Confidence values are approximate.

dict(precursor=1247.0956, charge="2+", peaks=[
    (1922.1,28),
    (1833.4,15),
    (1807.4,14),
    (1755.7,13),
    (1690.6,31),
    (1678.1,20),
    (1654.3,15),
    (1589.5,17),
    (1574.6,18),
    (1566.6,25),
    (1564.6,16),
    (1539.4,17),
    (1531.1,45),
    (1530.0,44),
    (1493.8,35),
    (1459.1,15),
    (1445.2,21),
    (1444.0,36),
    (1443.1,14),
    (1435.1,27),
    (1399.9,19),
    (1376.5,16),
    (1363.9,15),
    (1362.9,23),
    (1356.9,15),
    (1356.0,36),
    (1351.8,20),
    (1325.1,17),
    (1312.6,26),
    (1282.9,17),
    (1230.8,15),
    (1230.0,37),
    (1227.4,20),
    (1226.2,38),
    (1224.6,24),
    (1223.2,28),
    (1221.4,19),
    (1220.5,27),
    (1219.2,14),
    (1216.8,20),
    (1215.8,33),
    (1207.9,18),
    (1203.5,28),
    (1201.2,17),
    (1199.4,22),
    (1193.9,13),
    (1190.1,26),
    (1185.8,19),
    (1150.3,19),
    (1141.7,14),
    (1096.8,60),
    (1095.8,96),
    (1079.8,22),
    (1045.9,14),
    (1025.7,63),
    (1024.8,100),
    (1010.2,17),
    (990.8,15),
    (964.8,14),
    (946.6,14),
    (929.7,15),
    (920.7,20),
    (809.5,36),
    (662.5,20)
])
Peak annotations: 662.5 = y7; 809.5 = y8; 1024.8 = y10; 1095.8 = y11; 1356.0 = y13; 1443.1 = y14; 1530.0 = y15; 964.8 = b9; 920.7 = y9-NH3; 946.6 = b9-H2O; 1025.7 = y10 13C; 1096.8 = y11 13C; 1356.9 = y13 13C; 1531.1 = y15 13C
First choice: TASTVIDEFSSLFASQFGSGNEAK
How sure: 90%
Other possibilities: -
Formula: C109H165N27O40
Error: +2.4 ppm
Matched intensity: 35%
Bond coverage: 7 of 23

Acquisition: Organism(s): Selaginella moellendorffii. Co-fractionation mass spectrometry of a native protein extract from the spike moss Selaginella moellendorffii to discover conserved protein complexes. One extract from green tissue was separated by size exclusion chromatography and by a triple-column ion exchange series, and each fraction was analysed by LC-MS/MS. Recorded for this sample: run type: fraction series; material: green tissue; extract: native protein extract, size exclusion chromatography; fraction: SEC fraction 12. Cleavage enzyme: trypsin. Instrument: Orbitrap Fusion Lumos. Fragments were measured at unit resolution, so match them within 0.5 m/z.